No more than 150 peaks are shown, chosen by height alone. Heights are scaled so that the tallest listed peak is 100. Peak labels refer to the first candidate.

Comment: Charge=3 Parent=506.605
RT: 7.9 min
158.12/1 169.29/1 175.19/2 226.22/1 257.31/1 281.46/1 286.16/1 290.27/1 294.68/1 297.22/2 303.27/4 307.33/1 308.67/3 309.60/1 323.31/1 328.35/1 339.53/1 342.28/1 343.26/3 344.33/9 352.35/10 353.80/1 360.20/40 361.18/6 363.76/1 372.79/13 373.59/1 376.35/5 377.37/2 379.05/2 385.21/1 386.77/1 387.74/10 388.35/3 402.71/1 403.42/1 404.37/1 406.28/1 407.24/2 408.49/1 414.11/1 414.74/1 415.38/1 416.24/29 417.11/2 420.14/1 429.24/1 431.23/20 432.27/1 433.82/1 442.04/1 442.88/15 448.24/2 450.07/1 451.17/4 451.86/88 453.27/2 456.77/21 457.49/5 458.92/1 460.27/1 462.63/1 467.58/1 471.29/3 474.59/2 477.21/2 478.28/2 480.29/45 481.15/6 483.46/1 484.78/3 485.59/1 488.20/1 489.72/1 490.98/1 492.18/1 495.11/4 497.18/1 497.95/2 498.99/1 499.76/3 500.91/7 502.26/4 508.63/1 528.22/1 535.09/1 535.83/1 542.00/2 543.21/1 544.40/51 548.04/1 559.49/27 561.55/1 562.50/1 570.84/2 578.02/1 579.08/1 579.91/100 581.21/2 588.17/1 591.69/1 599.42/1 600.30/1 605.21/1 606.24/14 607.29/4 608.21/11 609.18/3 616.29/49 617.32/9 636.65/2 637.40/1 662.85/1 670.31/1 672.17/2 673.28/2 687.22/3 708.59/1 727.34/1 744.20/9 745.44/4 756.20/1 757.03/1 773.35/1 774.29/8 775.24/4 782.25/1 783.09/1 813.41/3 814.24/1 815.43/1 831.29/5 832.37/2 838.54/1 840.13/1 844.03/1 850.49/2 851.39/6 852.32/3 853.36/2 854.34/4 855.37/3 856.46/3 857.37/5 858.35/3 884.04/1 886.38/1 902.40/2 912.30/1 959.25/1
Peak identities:
175.19: y1
303.27: y2
360.20: y3
431.23: y4
502.26: y5
559.49: y6
616.29: y7
308.67: y7^2
687.22: y8
344.33: y8^2
744.20: y9
372.79: y9^2
456.77: y11^2
376.35: b1
606.24: b3
352.35: b4^2
774.29: b5
387.74: b5^2
831.29: b6
416.24: b6^2
451.86: b7^2
480.29: b8^2
544.40: b10^2
579.91: b11^2
608.21: b12^2
813.41: b6-H2O
442.88: b7-H2O^2
361.18: y3 isotope
377.37: b1 isotope
432.27: y4 isotope
607.29: b3 isotope
617.32: y7 isotope
775.24: b5 isotope
814.24: b6-H2O isotope
832.37: b6 isotope
Proposed peptides:
- (tmtpro)-ATEPAGAGGAAGQR [firm, 99%]
Mods: a TMTpro tag on the N-terminus
Elemental formula: C56[13C]7H105N19[15N]2O22
Explained intensity: 79%
Backbone bonds with an ion: 12 of 13
Taxon: Mus musculus
Observed mass: 1516.793 Da
Residues the ladder does not order: T2-E3

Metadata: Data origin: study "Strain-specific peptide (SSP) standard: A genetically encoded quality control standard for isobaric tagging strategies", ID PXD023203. Organism: Mus musculus. Recorded for this sample: material: liver; mixed channels: liver from 8 mouse strains (129S1/SvImJ, A/J, C57BL/6J, CAST/EiJ, NOD/ShiLtJ, NZO/HlLtJ, PWK/PhJ, WSB/EiJ). Proteolysis was carried out with trypsin. The instrument was Orbitrap Eclipse, and the fragmentation method was CID. Fragment masses are of low resolution, good to about 0.5 m/z.